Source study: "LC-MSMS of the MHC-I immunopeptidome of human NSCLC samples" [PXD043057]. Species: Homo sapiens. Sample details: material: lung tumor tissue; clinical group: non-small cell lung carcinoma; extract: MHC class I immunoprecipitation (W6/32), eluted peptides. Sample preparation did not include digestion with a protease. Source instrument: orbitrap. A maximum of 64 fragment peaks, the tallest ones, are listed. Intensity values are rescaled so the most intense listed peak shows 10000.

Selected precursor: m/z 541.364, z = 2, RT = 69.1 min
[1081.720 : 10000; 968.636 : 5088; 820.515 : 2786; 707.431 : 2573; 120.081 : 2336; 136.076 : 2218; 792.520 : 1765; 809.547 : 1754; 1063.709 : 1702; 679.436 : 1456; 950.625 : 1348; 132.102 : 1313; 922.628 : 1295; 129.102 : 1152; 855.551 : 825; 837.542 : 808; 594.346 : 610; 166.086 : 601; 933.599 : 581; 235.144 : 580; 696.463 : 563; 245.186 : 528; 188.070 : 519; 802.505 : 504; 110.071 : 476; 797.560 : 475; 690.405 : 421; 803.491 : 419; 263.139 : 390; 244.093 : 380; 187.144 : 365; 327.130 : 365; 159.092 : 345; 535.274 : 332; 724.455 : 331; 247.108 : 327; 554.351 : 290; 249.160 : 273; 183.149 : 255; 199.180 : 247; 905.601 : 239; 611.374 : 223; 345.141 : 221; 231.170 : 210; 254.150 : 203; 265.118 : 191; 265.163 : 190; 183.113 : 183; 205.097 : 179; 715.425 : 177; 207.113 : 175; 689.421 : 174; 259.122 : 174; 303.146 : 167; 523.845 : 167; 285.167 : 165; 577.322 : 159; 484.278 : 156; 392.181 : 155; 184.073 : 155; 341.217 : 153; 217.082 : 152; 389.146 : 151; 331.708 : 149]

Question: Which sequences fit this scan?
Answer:
#1 QRLRGLLLL (confidence 0.95)

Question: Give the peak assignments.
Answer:
132.10,y1
245.19,y2
285.17,b2
554.35,b4
594.35,b5-NH3
611.37,b5
696.46,a6
707.43,b6-NH3
724.46,b6
797.56,y7
809.55,a7
820.52,b7-NH3
837.54,b7
922.63,a8
933.60,b8-NH3
950.63,b8
1081.72,precursor

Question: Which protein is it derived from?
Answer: Collagen triple helix repeat-containing protein 1 (CTHRC1, Q96CG8), residues 11 to 19.

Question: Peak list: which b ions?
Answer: b2, b4, b5, b6, b7 and b8.

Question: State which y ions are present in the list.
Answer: y1, y2 and y7.

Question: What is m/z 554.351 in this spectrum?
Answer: The m/z 554.351 peak is b4, meaning the first 4 residues (QRLR), charge 1+.